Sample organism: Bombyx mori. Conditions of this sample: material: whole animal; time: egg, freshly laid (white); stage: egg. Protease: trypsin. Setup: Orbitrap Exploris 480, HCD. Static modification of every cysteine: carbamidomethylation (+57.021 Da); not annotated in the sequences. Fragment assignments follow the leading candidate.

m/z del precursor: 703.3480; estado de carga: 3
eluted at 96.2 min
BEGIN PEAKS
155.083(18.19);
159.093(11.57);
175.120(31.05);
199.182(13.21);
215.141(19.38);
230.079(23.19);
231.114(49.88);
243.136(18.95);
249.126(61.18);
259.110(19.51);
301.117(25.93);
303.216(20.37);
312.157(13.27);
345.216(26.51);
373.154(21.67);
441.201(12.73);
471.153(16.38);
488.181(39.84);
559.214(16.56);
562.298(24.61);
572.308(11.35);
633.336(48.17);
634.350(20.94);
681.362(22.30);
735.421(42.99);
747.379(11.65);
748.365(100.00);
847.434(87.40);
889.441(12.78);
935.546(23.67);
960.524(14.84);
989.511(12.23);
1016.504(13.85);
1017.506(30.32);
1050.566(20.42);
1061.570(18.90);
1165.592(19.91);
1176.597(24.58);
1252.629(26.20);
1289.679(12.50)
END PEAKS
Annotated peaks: y2 +RK at 303.216 | y5 +SGD at 562.298 | y6 +A at 633.336 | y7 +N(+0.98) at 748.365 | y8 +V at 847.434 | y9 +I at 960.524 | y10 +T at 1061.570 | y11 +D at 1176.597 | y12 +L at 1289.679 | b2-H2O at 259.110 | b3-H2O at 373.154 | b4-H2O at 488.181 | b5-H2O at 559.214 | a2 at 249.126 | int TI at 215.141 | int ND at 230.079 | int LE at 243.136 | int NDA at 301.117
Peptide matches:
  EFNDALELDTIVN(+0.98)ASGDRK, 99%
Theoretical neutral mass: 2107.0069 Da; Error: +7.2 ppm; Explained intensity: 56%; Cleavages seen: 9 of 18; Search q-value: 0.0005; Organism: Bombyx mori